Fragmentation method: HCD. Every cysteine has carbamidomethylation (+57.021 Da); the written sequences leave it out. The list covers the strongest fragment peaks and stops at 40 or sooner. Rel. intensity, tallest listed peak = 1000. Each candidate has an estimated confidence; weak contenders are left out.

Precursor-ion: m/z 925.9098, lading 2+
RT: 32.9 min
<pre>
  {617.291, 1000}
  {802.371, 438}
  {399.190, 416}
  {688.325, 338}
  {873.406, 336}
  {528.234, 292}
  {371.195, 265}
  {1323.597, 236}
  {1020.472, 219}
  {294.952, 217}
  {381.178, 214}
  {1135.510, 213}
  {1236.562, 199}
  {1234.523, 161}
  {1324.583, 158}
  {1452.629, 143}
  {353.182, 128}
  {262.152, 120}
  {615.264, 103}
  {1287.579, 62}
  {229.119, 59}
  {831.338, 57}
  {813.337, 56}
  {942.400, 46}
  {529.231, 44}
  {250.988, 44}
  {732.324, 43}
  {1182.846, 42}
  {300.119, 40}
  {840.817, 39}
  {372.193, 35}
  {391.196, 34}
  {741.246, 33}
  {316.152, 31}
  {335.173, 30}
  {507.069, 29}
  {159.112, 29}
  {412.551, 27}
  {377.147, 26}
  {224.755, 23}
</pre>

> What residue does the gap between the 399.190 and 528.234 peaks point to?
The residue matching the gap of 129.044 is glutamate (E), residue mass 129.043.

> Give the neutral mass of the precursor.
The calculation (m/z − 1.00728) × 2 returns 1849.805 Da.

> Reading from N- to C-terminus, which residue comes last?
Arginine, i.e. R.

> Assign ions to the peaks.
262.152 -> y2; 391.196 -> y3; 617.291 -> y5; 688.325 -> y6; 802.371 -> y7; 873.406 -> y8; 1020.472 -> y9; 1135.510 -> y10; 1236.562 -> y11; 1323.597 -> y12; 1452.629 -> y13; 300.119 -> b3; 399.190 -> b4; 528.234 -> b5; 615.264 -> b6; 831.338 -> b8; 1234.523 -> b12; 381.178 -> b4-H2O; 813.337 -> b8-H2O; 371.195 -> a4; 229.119 -> VE internal; 316.152 -> SVE internal

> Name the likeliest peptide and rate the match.
(pyro)-QTSVESTDFANAPEESR (prob. 0.99)

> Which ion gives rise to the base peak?
At m/z 617.291: y5, corresponding to the last 5 residues (PEESR), charge 1+.